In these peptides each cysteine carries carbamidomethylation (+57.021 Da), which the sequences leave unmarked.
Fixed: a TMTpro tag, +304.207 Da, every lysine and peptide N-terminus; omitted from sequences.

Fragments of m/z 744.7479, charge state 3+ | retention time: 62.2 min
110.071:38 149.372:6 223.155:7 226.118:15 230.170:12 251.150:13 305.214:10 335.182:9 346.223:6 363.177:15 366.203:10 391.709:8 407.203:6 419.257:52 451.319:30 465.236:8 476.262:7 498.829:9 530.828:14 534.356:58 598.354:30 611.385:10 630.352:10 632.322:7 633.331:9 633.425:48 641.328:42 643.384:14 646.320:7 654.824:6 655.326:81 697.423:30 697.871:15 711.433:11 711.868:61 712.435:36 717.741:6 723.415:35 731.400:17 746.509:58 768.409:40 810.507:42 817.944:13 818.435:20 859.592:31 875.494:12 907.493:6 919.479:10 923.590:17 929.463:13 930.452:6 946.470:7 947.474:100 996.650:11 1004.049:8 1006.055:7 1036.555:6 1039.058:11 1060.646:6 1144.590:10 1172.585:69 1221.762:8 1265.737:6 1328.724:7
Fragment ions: y1 = 451.319, y2 = 598.354, y3 = 697.423, y4 = 810.507, y5 = 923.590, y6 = 1060.646, y6^2+ = 530.828, y8^2+ = 643.384, y13^2+ = 907.493, b1 = 419.257, b3 = 630.352, b4 = 731.400, b5 = 818.435, b6 = 947.474, b8 = 1172.585, b9^2+ = 655.326, b10^2+ = 711.868, b11^2+ = 768.409, b12^2+ = 817.944, y2-64 = 534.356, y3-64 = 633.425, y4-64 = 746.509, y5-64 = 859.592, y6-64 = 996.650, y6-64^2+ = 498.829, y8-64 = 1221.762, y8-64^2+ = 611.385, y13-64^2+ = 875.494, b6-18 = 929.463, b6-17 = 930.452, b9-18^2+ = 646.320, a6 = 919.479, a8 = 1144.590, precursor-64^3+ = 723.415, HL-28 internal = 223.155, PQ internal = 226.118, HL internal = 251.150, PQH internal = 363.177, PQHL internal = 476.262, immonium H = 110.071, intact tag = 305.214
Possible sequences:
  NPNTSEPQHLLVM[Oxidation]K: near certain
PTMs: oxidation on M13 | Precursor error: -0.5 ppm | Backbone bonds with an ion: 11 of 13 | Source protein: Sodium/potassium-transporting ATPase subunit alpha-1 (ATP1A1, P05023) | Residues: 495-508 | Species: Homo sapiens | Residues whose order the peaks leave open: P2-N3, P7-Q8

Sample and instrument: The specimen is from Homo sapiens. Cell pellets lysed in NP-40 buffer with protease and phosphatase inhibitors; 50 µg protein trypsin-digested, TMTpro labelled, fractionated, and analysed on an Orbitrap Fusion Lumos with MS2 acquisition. Recorded for this sample: strain: GSC456; material: glioblastoma stem cells; health: glioblastoma; fraction: 04. Protein digestion was performed with trypsin. Spectra were recorded on Orbitrap Fusion Lumos using HCD fragmentation.